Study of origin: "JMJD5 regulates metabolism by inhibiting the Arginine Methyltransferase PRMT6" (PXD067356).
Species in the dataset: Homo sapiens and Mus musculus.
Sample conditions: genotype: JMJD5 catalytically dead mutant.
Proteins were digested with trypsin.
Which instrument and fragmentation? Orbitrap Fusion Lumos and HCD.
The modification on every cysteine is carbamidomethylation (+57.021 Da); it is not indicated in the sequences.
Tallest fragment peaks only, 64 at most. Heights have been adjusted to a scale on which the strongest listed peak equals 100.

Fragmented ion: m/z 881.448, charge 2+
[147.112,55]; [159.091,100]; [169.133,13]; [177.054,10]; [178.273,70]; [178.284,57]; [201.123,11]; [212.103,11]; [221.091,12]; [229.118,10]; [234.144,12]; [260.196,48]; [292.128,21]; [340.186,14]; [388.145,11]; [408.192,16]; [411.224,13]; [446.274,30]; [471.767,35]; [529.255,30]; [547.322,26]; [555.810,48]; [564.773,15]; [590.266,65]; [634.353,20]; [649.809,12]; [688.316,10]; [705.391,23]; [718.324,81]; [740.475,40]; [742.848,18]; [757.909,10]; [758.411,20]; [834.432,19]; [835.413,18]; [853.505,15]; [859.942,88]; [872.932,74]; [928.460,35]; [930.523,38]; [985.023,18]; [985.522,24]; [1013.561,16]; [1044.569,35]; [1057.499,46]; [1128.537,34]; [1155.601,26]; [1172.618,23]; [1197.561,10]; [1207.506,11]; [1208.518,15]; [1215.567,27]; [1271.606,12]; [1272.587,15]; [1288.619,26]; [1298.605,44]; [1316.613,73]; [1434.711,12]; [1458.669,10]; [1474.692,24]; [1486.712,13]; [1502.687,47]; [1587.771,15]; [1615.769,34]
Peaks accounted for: [(147.112, "y1"), (159.091, "W immonium"), (260.196, "y2"), (340.186, "int PLE"), (411.224, "int PLEA"), (446.274, "y3"), (529.255, "b8^2"), (547.322, "y4"), (564.773, "b9^2"), (590.266, "b4"), (634.353, "y5"), (649.809, "b11-H2O^2"), (705.391, "y6"), (718.324, "b5"), (742.848, "b12-H2O^2"), (834.432, "y7"), (872.932, "precursor-NH3^2"), (928.460, "b7"), (1044.569, "y9"), (1057.499, "b8"), (1128.537, "b9"), (1155.601, "y10-NH3"), (1172.618, "y10"), (1197.561, "b10-H2O"), (1215.567, "b10"), (1288.619, "a11"), (1298.605, "b11-H2O"), (1316.613, "b11"), (1434.711, "y12"), (1474.692, "a12"), (1502.687, "b12"), (1615.769, "b13")]
Top hit: [+43.0058]-QRFDQPLEASTWLK, probability 85%
Elemental formula: C79H120N22O24 | Monoisotopic mass: 1760.8846 Da